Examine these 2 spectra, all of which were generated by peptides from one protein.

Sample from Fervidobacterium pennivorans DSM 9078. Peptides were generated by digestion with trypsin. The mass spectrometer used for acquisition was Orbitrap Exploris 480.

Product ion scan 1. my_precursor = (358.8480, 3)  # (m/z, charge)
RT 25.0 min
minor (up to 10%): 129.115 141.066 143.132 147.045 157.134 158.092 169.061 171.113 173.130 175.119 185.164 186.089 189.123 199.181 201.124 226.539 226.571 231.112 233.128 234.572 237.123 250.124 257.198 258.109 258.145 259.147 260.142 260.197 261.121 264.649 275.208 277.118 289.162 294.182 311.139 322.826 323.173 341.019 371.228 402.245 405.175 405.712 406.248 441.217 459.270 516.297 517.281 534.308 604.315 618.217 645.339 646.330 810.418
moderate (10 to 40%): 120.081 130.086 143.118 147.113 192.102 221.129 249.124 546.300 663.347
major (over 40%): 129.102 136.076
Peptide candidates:
1. YTFEQMKK: 0.99
What each peak is: 147.113 (y(1)), 275.208 (y(2)), 406.248 (y(3)), 534.308 (y(4)), 663.347 (y(5)), 810.418 (y(6)), 405.712 (y(6)²⁺), 129.102 (y(1)-H2O), 130.086 (y(1)-NH3), 257.198 (y(2)-H2O), 516.297 (y(4)-H2O), 517.281 (y(4)-NH3), 259.147 (y(4)-NH3²⁺), 645.339 (y(5)-H2O), 646.330 (y(5)-NH3), 323.173 (y(5)-H2O²⁺), 237.123 (a(2)), 221.129 (int TF-CO), 231.112 (int TF-H2O), 249.124 (int TF), 258.109 (int EQ), 260.142 (int MK), 277.118 (int FE), 405.175 (int FEQ), 120.081 (imm. F), 136.076 (imm. Y)

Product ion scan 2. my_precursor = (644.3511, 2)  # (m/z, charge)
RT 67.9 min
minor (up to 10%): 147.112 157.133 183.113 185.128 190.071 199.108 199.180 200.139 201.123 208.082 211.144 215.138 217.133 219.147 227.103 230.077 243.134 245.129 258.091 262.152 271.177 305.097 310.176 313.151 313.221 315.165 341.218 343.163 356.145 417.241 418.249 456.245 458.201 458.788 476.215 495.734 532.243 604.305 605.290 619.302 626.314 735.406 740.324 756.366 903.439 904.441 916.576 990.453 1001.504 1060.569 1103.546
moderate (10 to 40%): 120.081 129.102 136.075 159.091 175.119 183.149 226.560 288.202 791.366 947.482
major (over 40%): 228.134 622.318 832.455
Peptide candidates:
1. GGLLDPIPGGTYK: 0.99
What each peak is: 147.112 (y(1)), 310.176 (y(2)), 622.318 (y(6)), 735.406 (y(7)), 832.455 (y(8)), 947.482 (y(9)), 1060.569 (y(10)), 228.134 (b(3)), 341.218 (b(4)), 456.245 (b(5)), 129.102 (y(1)-H2O), 604.305 (y(6)-H2O), 605.290 (y(6)-NH3), 200.139 (a(3)), 313.221 (a(4)), 183.149 (int PI-CO), 211.144 (int PI), 313.151 (int PGGT), 476.215 (int PGGTY), 136.075 (imm. Y)

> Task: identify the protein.
Probable butyrate kinase (buk, H9UAE4).

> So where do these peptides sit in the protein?
GGLLDPIPGGTYK (74-86), YTFEQMKK (231-238).

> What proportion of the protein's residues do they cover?
covered=21; length=361 residues; coverage=6%